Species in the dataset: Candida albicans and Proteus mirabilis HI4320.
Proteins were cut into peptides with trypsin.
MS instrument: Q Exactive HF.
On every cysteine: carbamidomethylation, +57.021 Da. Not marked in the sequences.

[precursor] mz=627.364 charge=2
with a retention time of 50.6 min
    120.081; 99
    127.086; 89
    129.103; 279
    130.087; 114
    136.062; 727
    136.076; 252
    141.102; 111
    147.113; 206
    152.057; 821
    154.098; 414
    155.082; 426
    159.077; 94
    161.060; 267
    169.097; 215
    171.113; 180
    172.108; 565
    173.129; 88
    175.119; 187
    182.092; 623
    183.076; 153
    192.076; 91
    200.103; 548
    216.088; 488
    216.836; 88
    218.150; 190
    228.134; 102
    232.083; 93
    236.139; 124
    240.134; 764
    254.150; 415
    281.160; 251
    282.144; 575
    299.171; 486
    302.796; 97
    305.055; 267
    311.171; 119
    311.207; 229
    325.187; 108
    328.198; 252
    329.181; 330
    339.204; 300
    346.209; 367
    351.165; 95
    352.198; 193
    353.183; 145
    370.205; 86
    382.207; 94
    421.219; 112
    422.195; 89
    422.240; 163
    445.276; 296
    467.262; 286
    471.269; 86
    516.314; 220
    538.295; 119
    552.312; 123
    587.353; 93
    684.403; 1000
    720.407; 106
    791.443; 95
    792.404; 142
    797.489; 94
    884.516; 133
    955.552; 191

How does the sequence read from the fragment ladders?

The precursor m/z of 627.364 at charge 2+ translates to a neutral mass of 1252.713 Da.

From the C-terminus, the y series, with water plus one proton (19.018) as its origin:
y1 147.113: +128.095 = K
y2 218.150: +71.037 = A
y3 346.209: +128.059 = Q
y4 445.276: +99.067 = V
y5 516.314: +71.038 = A
y6 587.353: +71.039 = A
y7 684.403: +97.050 = P
y8 797.489: +113.086 = L/I
y9 884.516: +87.027 = S
y10 955.552: +71.036 = A
Step from the final y ion to the whole peptide (MH+): 298.17 = a gap that this step does not resolve

The b ions, taken from the N-terminus, build up from a proton (1.007):
b2 200.103: +199.096 = a mass that would fit A + Q
b3 299.171: +99.068 = V
b4 370.205: +71.034 = A

From these steps alone: {199.096}VASLPAAVQAK. Each L may be isoleucine.

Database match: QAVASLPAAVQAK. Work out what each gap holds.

Gap 199.096 -> QA (199.096)
Whole peptide: calculated 1252.714 Da, measured 1252.713.

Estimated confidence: 99%
Ions assigned:
684.403: y7
240.134: PAA internal
182.092: b2-H2O
282.144: b3-NH3
172.108: a2
200.103: b2
299.171: b3
346.209: y3
329.181: y3-NH3
339.204: PAAV internal
445.276: y4
467.262: PAAVQ internal
129.103: y1-H2O
328.198: y3-H2O
281.160: b3-H2O
516.314: y5
169.097: PA internal
147.113: y1
352.198: b4-H2O
955.552: y10
218.150: y2
171.113: AV internal
183.076: b2-NH3
353.183: b4-NH3
884.516: y9
552.312: b6-H2O
538.295: PAAVQA internal
130.087: y1-NH3
141.102: PA-CO internal
720.407: b8-H2O
228.134: VQ internal
791.443: b9-H2O
797.489: y8
159.077: AS internal
587.353: y6
370.205: b4